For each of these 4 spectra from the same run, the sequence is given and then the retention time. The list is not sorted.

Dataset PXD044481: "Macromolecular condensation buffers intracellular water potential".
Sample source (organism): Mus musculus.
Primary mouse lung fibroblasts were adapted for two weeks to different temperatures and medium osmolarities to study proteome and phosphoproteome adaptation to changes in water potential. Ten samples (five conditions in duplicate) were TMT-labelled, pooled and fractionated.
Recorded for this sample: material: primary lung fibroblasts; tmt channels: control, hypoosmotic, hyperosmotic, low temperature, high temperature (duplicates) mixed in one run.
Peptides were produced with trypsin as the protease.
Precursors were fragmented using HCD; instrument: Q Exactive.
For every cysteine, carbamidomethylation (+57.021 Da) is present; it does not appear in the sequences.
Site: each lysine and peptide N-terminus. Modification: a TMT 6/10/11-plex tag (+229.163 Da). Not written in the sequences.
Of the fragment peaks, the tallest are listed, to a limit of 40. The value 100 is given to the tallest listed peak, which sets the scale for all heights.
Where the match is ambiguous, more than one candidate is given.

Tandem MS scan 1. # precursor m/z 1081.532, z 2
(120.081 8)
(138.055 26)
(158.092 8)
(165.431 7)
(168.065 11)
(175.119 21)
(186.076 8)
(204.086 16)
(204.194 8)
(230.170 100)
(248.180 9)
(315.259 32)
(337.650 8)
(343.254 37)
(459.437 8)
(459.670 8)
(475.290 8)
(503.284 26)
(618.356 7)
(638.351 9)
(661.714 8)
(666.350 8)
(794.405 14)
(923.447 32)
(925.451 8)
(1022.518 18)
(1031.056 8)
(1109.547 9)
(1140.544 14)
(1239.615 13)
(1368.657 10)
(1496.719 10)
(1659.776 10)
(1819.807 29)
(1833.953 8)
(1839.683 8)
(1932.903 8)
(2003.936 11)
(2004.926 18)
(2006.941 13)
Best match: ICYQEVSQCFGVLSSR
Probability correct: 99%
Peak assignments: immonium F (120.081); y1-NH3 (158.092); y1 (175.119); cleaved tag (230.170); a1 (315.259); b1 (343.254); a2 (475.290); b2 (503.284); y6 (618.356); a3 (638.351); b3 (666.350); b4 (794.405); b5 (923.447); y8 (925.451); b6 (1022.518); b7 (1109.547); y10 (1140.544); y11 (1239.615); y12 (1368.657); y13 (1496.719); y14 (1659.776); y15 (1819.807)
Eluted at 132.3 min

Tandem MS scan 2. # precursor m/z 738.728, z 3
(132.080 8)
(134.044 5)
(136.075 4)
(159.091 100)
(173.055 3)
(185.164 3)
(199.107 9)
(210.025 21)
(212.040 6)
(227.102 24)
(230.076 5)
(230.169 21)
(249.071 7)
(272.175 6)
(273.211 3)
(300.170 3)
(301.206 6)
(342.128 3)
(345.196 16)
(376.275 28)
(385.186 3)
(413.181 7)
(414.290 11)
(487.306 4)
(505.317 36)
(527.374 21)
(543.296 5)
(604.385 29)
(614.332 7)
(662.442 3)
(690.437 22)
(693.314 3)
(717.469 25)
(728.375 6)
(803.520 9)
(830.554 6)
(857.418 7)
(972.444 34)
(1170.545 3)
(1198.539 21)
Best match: DPTANEDPEWILVEK
Probability correct: 99%
Peak assignments: immonium W (159.091); int. PT (199.107); int. PE (227.102); cleaved tag (230.169); int. WI-CO (272.175); int. WI (300.170); int. EDP (342.128); b1 (345.196); y1 (376.275); int. PEW (413.181); y2-H2O (487.306); y2 (505.317); b3 (543.296); y3 (604.385); b4 (614.332); y4 (717.469); b5 (728.375); y5 (830.554); b6 (857.418); b7 (972.444); a9 (1170.545); b9 (1198.539)
Eluted at 136.6 min

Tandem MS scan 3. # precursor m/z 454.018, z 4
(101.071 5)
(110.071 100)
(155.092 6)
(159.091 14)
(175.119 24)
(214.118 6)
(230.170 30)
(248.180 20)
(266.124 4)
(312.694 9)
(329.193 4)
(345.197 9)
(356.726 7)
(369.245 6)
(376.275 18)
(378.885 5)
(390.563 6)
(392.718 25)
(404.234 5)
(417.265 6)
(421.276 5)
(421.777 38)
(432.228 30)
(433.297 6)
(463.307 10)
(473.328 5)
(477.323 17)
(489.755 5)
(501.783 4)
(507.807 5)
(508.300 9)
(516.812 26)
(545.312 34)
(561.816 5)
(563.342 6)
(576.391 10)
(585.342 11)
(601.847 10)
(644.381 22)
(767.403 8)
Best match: DSIVHQAGMLKR
Probability correct: 99%
Peak assignments: immonium Q (101.071); immonium H (110.071); y1 (175.119); cleaved tag (230.170); int. HQ (266.124); b1 (345.197); y8³⁺ (390.563); a2 (404.234); y5²⁺ (417.265); b2 (432.228); y7-NH3²⁺ (508.300); y7²⁺ (516.812); b3 (545.312); y8²⁺ (585.342); b4 (644.381)
Eluted at 78.2 min

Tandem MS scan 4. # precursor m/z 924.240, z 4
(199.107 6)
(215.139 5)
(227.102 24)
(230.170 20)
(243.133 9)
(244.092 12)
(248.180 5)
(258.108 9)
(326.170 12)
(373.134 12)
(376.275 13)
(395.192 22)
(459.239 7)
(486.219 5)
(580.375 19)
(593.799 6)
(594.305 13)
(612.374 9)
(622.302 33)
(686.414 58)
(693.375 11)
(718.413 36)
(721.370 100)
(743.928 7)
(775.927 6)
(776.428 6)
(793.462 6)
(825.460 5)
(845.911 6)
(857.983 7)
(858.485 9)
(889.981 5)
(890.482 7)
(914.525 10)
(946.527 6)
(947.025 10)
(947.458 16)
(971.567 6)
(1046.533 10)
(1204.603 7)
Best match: DNYVPEVSALDQEIIEVDPDTKEM[Oxidation]LK
Probability correct: 99%
Peak assignments: int. PE-CO (199.107); int. EI-CO (215.139); int. PE (227.102); cleaved tag (230.170); int. EI (243.133); int. DQ (244.092); int. QE (258.108); int. VPE (326.170); int. DQE (373.134); y1 (376.275); b2 (459.239); int. LDQE (486.219); y6-CH4SO²⁺ (580.375); a3 (594.305); y6²⁺ (612.374); b3 (622.302); y8-CH4SO²⁺ (686.414); a4 (693.375); y8²⁺ (718.413); b4 (721.370); y9-CH4SO²⁺ (743.928); y9²⁺ (775.927); y9²⁺ M+1 (776.428); y10-CH4SO²⁺ (793.462); y10²⁺ (825.460); y11-CH4SO²⁺ (857.983); y11-CH4SO²⁺ M+1 (858.485); y11²⁺ (889.981); y11²⁺ M+1 (890.482); y12-CH4SO²⁺ (914.525); y12²⁺ (946.527); y12²⁺ M+1 (947.025); b6 (947.458); b7 (1046.533); b9 (1204.603)
Eluted at 142.0 min